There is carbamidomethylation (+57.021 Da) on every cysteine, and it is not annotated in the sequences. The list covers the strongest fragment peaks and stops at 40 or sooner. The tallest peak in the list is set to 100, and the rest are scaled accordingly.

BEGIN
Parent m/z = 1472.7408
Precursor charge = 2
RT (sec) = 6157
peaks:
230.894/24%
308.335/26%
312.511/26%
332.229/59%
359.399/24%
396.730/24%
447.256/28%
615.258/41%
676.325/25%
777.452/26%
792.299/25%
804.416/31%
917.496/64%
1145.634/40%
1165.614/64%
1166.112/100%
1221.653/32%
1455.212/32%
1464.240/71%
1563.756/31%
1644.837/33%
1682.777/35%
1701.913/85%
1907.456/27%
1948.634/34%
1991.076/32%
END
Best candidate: VEEQEPELTSTPNFVVEVIKNDDGKK
Match confidence: 0.90
Could also be: none in contention
Mods: none; Monoisotopic mass: 2943.4713 Da; Matched intensity: 65%; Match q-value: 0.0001; Taxon: Homo sapiens; Neutral mass: 2943.467 Da
Identified fragments: 1166.112 is y21(2+) iso1, 1701.913 is y15, 1464.240 is precursor-17(2+), 917.496 is y8, 1165.614 is y21(2+), 332.229 is y3, 615.258 is b5, 1145.634 is y10, 1682.777 is b15-18, 1991.076 is y18, 804.416 is y7, 447.256 is y4, 676.325 is y6

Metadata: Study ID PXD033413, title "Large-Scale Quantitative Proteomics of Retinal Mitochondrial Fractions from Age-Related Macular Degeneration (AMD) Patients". Organism: Homo sapiens. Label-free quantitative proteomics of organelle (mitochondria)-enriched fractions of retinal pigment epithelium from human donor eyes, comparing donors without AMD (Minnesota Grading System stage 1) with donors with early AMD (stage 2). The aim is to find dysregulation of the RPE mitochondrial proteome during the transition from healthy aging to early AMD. Sample details: material: retinal pigment epithelium, organelle-enriched fraction; clinical group: no AMD (Minnesota Grading System stage 1). The protease used was trypsin. Instrument for these spectra: Orbitrap Fusion Lumos.